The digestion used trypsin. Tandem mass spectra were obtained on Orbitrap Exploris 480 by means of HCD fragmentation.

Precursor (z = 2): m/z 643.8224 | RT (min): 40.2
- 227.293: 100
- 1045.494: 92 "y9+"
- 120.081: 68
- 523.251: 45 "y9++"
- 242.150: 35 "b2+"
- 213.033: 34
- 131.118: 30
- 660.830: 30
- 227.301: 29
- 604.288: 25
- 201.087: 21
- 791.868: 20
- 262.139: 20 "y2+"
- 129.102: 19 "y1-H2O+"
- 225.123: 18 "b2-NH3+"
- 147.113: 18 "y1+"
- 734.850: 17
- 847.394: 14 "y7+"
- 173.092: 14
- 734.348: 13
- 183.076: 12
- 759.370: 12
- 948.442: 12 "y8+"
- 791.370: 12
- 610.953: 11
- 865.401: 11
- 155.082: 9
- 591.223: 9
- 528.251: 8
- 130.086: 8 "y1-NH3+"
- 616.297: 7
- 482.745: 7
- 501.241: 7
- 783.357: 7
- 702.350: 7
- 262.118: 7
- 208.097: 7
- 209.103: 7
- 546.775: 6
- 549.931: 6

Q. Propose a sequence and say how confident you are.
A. LQPTWNDLGDK (99%)

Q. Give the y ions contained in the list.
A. y1, y2, y7, y8 and y9.

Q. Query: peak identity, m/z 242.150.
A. m/z 242.150 is assigned as b2+, that is, the first 2 residues (LQ), charge 1+.

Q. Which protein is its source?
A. Thioredoxin domain-containing protein 5 (TXNDC5, Q8NBS9), residues 95 to 105.

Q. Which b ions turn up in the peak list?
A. b2.